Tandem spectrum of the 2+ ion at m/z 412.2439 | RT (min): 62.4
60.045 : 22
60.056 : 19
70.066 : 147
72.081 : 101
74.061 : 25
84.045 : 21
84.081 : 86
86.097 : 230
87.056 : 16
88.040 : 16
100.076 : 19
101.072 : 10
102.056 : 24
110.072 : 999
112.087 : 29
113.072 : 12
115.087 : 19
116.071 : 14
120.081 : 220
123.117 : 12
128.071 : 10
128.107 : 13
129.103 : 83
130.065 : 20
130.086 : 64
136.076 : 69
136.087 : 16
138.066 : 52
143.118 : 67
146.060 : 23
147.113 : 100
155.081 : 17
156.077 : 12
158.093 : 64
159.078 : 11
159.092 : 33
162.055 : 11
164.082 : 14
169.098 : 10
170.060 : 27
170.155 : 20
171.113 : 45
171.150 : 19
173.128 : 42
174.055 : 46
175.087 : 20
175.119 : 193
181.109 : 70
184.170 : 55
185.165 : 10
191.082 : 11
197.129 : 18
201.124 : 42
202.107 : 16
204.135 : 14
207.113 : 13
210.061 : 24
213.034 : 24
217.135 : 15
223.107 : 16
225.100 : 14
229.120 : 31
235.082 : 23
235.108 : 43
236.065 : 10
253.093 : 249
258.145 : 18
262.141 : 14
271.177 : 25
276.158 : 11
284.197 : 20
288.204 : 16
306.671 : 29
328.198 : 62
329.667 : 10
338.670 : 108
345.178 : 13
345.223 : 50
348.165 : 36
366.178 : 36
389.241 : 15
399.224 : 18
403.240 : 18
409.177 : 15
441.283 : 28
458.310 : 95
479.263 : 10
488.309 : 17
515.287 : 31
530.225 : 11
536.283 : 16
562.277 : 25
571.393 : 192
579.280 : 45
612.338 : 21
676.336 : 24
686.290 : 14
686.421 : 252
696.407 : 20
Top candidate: HDILGLR
Match probability: 0.99
Modified residues: none | Formula: C36H62N12O10 | Calculated monoisotopic mass: 822.4712 Da | Precursor error: +2.5 ppm | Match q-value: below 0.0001 | From protein: Mitochondrial proton/calcium exchanger protein (letm-1, Q9XVM0)
What each peak is: 175.119 -> y1 +R | 288.204 -> y2 +L | 345.223 -> y3 +G | 458.310 -> y4 +L | 571.393 -> y5 +I | 686.421 -> y6 +D | 253.093 -> b2 +HD | 366.178 -> b3 +I | 479.263 -> b4 +L | 536.283 -> b5 +G | 158.093 -> y1-NH3 | 271.177 -> y2-NH3 | 328.198 -> y3-NH3 | 441.283 -> y4-NH3 | 235.082 -> b2-H2O | 348.165 -> b3-H2O | 225.100 -> a2 | 403.240 -> precursor-H2O^2 | 143.118 -> int. LG-CO | 171.113 -> int. LG | 201.124 -> int. DI-CO | 229.120 -> int. DI | 284.197 -> int. ILG | 399.224 -> int. DILG | 86.097 -> imm(L/I) | 88.040 -> imm(D) | 110.072 -> imm(H) | 112.087 -> imm(R-NH3)

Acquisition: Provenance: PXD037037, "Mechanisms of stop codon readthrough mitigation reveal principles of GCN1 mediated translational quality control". Species in the dataset: Caenorhabditis elegans and Homo sapiens. Proteolytic enzyme: trypsin. The peptide ions were fragmented by HCD; the mass spectrometer was Q Exactive HF.